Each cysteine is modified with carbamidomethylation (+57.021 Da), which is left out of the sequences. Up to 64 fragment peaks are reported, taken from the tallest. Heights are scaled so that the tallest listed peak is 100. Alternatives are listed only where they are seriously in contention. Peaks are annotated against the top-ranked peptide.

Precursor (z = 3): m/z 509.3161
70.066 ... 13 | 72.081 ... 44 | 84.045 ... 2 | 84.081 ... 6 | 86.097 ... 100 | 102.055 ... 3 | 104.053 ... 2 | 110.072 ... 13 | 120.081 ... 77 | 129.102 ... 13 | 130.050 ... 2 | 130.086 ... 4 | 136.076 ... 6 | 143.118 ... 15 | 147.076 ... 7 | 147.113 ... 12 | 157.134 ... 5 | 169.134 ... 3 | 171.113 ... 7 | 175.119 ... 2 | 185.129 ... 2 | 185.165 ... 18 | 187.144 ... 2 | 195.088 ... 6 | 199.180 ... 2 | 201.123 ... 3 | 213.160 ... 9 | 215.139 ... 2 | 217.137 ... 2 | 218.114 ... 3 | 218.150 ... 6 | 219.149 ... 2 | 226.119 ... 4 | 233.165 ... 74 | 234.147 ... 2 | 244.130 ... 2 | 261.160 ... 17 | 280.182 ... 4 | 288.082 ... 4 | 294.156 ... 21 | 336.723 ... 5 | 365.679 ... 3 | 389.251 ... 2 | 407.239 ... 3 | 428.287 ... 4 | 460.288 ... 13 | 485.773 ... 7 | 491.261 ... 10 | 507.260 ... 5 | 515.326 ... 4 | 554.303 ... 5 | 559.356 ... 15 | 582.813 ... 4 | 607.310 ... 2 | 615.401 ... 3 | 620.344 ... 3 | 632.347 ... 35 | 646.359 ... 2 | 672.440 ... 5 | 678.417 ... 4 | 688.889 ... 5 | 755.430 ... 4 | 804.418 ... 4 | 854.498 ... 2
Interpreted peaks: 147.113 is y1 +K; 389.251 is y3 +NK; 460.288 is y4 +A; 559.356 is y5 +V; 280.182 is y5²⁺; 672.440 is y6 +L; 336.723 is y6²⁺; 678.417 is y12²⁺; 171.113 is b2 +AV; 755.430 is b7; 854.498 is b8 +V; 129.102 is y1-H2O; 130.086 is y1-NH3; 143.118 is a2; 72.081 is imm V; 84.045 is imm E-H2O; 84.081 is imm K-NH3; 86.097 is imm L/I; 102.055 is imm E
Potential peptides:
1) AVDKVLEVLVANKK (98%)
Calculated monoisotopic mass: 1524.9239 Da | Precursor mass error: +1.7 ppm | Share of listed intensity explained: 39% | Bond coverage: 7 of 13 | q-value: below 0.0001 | From protein: Hsp60-like protein (CNAG_03891, J9VJ21) | Measured neutral mass: 1524.926 Da | Order not shown by the fragments: A1-V2, D3-E7, N12-K13

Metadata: Organism: Cryptococcus neoformans VNI. The proteins were cleaved with trypsin. Spectra from Q Exactive HF.